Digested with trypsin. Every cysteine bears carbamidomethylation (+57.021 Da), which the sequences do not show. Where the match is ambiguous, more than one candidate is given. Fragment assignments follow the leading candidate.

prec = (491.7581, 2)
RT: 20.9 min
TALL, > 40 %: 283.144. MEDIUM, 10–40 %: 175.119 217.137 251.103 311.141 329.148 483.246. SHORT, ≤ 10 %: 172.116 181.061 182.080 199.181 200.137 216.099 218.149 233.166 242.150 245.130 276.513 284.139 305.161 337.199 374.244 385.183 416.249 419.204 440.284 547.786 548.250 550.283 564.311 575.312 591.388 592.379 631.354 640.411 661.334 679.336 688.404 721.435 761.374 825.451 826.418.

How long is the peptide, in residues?
7 residues in total.

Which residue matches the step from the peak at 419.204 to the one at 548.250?
A residue mass of 129.043, that of glutamate (E), matches the observed gap of 129.046.

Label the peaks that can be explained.
175.12 y1+
305.16 y2-NH3+
419.20 b3+
483.25 parent-NH3++
548.25 b4+
564.31 y4+
661.33 b5+
679.34 y5+
826.42 y6+

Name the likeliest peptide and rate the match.
RFDEIFR
Confidence in the match: 0.99
Alternative assignments: none

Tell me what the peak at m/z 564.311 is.
Ion y4+ is the peak at m/z 564.311: the last 4 residues (EIFR), charge 1+.

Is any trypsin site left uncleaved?
Number missed: 1, directly after R1.

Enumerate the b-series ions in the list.
b3, b4 and b5.